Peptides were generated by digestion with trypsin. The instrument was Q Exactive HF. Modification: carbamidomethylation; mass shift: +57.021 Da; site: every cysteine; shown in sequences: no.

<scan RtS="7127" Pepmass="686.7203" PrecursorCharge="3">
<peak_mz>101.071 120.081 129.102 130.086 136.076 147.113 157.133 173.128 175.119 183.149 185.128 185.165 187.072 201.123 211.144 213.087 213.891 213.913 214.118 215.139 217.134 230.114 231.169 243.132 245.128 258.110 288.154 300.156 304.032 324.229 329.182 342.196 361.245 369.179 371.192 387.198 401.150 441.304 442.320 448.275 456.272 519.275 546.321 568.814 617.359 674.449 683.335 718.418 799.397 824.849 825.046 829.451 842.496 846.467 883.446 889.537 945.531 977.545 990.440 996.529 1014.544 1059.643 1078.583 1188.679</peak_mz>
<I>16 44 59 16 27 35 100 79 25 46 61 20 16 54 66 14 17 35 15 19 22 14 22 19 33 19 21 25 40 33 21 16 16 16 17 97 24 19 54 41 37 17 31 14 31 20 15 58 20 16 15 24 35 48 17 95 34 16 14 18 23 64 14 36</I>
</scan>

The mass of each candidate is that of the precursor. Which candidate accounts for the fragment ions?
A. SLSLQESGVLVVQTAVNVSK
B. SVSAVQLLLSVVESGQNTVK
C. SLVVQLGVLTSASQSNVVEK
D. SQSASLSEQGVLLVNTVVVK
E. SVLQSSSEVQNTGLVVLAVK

Answer: A
Matched fragment ions of the b and y series: 9 for A, 1 for B, 2 for C, 2 for D and 1 for E.

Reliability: 99%
Interpreted peaks:
- 173.128: a2
- 129.102: y1-H2O
- 201.123: b2
- 846.467: y8
- 147.113: y1
- 945.531: y9
- 617.359: y6
- 546.321: y5
- 829.451: y16^2
- 1014.544: b10
- 288.154: b3
- 329.182: internal SLQ
- 996.529: b10-H2O
- 883.446: b9-H2O
- 371.192: internal LQE
- 101.071: Imm-Q
- 977.545: y19-NH3^2
- 130.086: y1-NH3